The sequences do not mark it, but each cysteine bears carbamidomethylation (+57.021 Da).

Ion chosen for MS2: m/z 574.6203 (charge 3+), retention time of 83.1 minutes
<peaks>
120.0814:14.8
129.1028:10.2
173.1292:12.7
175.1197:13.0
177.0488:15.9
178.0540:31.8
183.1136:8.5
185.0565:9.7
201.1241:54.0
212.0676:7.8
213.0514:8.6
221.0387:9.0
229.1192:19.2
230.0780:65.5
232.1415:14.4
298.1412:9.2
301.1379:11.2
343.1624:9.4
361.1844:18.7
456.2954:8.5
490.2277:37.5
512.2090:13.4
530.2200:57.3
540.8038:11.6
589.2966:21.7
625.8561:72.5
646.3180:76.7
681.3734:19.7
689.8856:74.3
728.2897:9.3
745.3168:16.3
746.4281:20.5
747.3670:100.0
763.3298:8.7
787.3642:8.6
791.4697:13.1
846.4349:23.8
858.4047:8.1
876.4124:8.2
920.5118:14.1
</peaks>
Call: LDDNFASIVTGVEEGR (0.99)
Chemical formula: C73H116N20O28
Measured neutral mass: 1720.839 Da
Peptide ends: one end was not made by the enzyme
Peak identities: 175.12 (y1 +R), 232.14 (y2 +G), 361.18 (y3 +E), 490.23 (y4 +E), 589.30 (y5 +V), 646.32 (y6 +G), 747.37 (y7 +T), 846.43 (y8 +V), 229.12 (b2 +LD), 763.33 (b7), 876.41 (b8 +I), 745.32 (b7-H2O), 858.40 (b8-H2O), 201.12 (a2), 230.08 (DN internal), 120.08 (imm(F))

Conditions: Digestion protease: trypsin. MS2 spectra: HCD, acquired on Q Exactive.